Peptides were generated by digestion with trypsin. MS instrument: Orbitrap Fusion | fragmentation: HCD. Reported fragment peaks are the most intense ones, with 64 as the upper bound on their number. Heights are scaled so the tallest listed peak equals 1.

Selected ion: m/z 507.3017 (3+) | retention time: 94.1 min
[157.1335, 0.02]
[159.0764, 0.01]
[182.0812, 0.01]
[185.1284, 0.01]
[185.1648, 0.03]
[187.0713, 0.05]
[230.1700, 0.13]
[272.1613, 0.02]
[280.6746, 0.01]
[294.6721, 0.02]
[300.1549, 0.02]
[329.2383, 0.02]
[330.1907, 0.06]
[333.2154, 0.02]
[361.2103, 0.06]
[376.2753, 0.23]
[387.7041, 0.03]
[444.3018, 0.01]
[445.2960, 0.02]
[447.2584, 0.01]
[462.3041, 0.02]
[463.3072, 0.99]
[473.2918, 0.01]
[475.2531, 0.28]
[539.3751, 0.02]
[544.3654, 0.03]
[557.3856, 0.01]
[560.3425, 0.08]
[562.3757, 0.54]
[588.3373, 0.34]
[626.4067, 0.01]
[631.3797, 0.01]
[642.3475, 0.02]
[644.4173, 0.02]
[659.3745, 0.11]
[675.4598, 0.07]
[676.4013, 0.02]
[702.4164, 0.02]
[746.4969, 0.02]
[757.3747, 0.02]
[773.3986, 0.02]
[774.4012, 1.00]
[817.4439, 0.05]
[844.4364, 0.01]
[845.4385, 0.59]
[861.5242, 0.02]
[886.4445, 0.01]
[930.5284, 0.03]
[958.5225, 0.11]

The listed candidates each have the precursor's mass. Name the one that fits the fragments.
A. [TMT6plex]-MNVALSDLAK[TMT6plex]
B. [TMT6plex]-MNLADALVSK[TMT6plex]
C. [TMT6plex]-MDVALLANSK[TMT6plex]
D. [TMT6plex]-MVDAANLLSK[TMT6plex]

Selected: B, [TMT6plex]-MNLADALVSK[TMT6plex]. Totals of matched b and y ions: 3 for A, 13 for B, 4 for C and 4 for D.

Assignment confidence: 0.99
Explained peaks: 157.1335 = LA-CO internal, 159.0764 = AD-CO internal, 185.1284 = LA internal, 187.0713 = AD internal, 230.1700 = whole tag, 300.1549 = LAD internal, 333.2154 = a1, 361.2103 = b1, 376.2753 = y1, 445.2960 = y2-H2O, 447.2584 = a2, 463.3072 = y2, 475.2531 = b2, 544.3654 = y3-H2O, 560.3425 = a3, 562.3757 = y3, 588.3373 = b3, 631.3797 = a4, 642.3475 = b4-NH3, 659.3745 = b4, 675.4598 = y4, 746.4969 = y5, 757.3747 = b5-NH3, 774.4012 = b5, 817.4439 = a6, 845.4385 = b6, 861.5242 = y6, 930.5284 = a7, 958.5225 = b7